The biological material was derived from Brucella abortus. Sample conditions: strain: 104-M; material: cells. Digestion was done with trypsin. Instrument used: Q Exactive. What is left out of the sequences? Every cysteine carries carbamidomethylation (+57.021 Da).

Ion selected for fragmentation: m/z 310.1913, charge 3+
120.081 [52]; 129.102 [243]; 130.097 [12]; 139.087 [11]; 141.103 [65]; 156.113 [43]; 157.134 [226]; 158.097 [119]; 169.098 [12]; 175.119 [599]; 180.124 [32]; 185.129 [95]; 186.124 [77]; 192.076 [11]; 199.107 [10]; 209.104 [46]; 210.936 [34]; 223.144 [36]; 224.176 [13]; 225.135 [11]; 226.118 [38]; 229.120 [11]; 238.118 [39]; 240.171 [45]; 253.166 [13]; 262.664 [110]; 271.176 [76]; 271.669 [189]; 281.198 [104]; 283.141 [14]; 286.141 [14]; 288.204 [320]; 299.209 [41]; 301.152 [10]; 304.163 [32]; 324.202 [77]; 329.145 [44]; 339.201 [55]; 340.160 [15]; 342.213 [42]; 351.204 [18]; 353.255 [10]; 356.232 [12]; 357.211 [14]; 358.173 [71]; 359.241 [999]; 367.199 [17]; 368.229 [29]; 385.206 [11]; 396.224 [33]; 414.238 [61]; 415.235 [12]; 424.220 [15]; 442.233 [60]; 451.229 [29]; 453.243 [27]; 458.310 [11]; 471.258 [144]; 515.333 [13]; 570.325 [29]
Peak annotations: y1 (175.119), y2 (288.204), y3 (359.241), y3^2 (180.124), y4 (458.310), y5 (515.333), b2 (186.124), b3 (299.209), b4 (414.238), b5 (471.258), b6 (570.325), y2-NH3 (271.176), y3-NH3 (342.213), b2-NH3 (169.098), b3-H2O (281.198), b3-H2O^2 (141.103), b4-H2O (396.224), b4-NH3^2 (199.107), b5-H2O (453.243), internal AI-CO (157.134), internal AI (185.129), internal LD (229.120), internal LDG (286.141)
Suggested sequence: GKLDGVAIR
Probability: 99%
PTMs: none | Calculated mass: 927.5502 Da | Precursor error: +2.0 ppm | Intensity explained: 65% | Backbone bonds with an ion: 7 of 8 | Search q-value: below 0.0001 | From protein: Glyceraldehyde-3-phosphate dehydrogenase (gap, Q57BF2) | Location: 226-234 | Residues the ladder does not order: G1-K2